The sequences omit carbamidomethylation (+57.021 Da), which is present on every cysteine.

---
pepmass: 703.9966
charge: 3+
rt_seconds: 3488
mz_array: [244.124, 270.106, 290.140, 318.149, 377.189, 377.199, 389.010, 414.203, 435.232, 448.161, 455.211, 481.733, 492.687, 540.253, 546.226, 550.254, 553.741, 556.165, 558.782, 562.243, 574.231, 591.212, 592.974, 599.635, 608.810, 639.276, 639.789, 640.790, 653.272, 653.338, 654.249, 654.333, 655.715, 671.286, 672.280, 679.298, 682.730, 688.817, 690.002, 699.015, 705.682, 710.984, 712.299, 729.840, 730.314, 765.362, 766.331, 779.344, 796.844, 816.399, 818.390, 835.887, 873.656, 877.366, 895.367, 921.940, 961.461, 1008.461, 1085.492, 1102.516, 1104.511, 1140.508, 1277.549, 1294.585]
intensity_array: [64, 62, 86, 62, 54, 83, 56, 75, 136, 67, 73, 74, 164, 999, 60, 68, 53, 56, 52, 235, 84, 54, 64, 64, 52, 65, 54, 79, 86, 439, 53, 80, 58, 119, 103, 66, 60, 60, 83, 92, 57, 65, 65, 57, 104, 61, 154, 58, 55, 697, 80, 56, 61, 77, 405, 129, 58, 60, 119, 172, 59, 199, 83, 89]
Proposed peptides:
* SHPLDESEIDK[Carbamyl]YLYAMR	90%
Calculated monoisotopic mass: 2108.9837 Da
Error: -7.5 ppm
Explained intensity: 56%
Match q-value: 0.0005
Neutral mass: 2108.968 Da
Matched peaks:
377.199,y3
435.232,b4
455.211,internal-PLDE
540.253,y4
550.254,b5
562.243,b10++
639.276,b11-NH3++
653.338,y5
671.286,internal-PLDESE
679.298,b6
766.331,b7
816.399,y6
877.366,b8-H2O
895.367,b8
1008.461,b9
1085.492,y8-NH3
1102.516,y8
1277.549,b11-NH3
1294.585,b11

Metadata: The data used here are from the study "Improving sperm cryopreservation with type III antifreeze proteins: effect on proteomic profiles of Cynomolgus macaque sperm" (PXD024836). The digesting enzyme was trypsin. Instrument = timsTOF Pro.